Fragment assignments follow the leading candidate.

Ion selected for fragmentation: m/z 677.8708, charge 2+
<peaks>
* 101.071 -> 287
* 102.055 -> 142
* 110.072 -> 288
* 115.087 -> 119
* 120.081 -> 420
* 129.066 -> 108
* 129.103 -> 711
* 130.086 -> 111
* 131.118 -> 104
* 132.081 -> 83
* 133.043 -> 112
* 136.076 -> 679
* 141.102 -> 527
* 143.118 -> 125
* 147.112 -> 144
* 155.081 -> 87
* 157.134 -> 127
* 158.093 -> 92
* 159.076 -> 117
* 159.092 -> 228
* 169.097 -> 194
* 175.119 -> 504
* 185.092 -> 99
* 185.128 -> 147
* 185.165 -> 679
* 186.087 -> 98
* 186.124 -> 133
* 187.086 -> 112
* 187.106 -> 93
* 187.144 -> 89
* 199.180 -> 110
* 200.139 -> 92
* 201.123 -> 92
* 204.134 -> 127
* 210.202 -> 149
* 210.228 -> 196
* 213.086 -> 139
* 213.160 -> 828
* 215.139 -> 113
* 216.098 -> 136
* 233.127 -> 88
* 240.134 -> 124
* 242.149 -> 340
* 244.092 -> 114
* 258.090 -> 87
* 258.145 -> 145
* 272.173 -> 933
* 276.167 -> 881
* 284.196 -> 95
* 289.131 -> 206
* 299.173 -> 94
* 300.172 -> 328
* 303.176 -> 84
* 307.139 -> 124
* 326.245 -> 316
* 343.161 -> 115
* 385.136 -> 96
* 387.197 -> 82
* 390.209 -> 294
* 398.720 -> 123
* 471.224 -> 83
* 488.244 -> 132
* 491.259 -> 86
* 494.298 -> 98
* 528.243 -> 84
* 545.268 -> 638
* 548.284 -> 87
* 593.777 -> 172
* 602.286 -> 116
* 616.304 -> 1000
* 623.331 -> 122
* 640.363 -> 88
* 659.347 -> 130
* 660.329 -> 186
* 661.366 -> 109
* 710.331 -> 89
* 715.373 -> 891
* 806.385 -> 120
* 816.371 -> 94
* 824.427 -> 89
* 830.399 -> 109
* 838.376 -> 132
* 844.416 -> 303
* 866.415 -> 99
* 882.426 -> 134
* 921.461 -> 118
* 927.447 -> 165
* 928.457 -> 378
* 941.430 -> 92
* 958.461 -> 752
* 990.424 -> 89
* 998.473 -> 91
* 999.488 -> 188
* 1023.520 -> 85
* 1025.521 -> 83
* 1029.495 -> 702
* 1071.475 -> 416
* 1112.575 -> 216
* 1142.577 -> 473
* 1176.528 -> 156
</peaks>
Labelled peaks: [(102.055, "imm(E)"), (158.093, "y1-NH3"), (175.119, "y1"), (185.165, "a2"), (213.160, "b2"), (276.167, "y2"), (284.196, "internal VLA"), (299.173, "internal LAN"), (326.245, "b3"), (343.161, "internal NEV"), (471.224, "y4-NH3"), (488.244, "y4"), (494.298, "b5-NH3"), (528.243, "y5-NH3"), (545.268, "y5"), (616.304, "y6"), (640.363, "b6"), (715.373, "y7"), (844.416, "y8"), (941.430, "y9-NH3"), (958.461, "y9"), (1029.495, "y10"), (1142.577, "y11")]
Ranked matches:
1. LVLANEVAGPDTR (confidence 0.99)
Molecular formula: C58H99N17O20
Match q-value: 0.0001
Organism: Toxoplasma gondii
Precursor neutral mass: 1353.727 Da
Residues whose order the peaks leave open: L1-V2, P10-D11

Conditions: Sample organism: Toxoplasma gondii GT1. Recorded for this sample: material: tachyzoites. Digestion enzyme: trypsin. For these measurements the instrument was Q Exactive.